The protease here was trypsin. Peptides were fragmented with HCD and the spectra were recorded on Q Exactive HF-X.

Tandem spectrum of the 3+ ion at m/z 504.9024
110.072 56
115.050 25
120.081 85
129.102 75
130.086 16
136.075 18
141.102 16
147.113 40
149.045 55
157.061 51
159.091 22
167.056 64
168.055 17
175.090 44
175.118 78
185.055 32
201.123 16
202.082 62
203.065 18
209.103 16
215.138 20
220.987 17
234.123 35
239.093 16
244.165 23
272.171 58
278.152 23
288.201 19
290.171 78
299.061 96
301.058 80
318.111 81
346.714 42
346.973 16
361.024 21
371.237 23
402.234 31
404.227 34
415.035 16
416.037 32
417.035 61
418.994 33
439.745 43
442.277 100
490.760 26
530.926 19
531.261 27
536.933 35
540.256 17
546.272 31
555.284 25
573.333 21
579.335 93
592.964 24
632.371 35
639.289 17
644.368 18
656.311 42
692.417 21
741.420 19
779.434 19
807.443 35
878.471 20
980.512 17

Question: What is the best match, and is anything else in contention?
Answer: SNSDESNFSEKLR (firm)

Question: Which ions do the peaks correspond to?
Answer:
Imm-F	120.081
y1	175.118
b2-NH3	185.055
b2	202.082
y2	288.201
y8²⁺	490.760
y9-H2O²⁺	546.272
y9²⁺	555.284
y5	632.371
y11²⁺	656.311
y6	779.434
y8	980.512

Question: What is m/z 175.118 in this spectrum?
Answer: m/z: 175.118 | Ion: y1 | Description: the last residue (R), charge 1+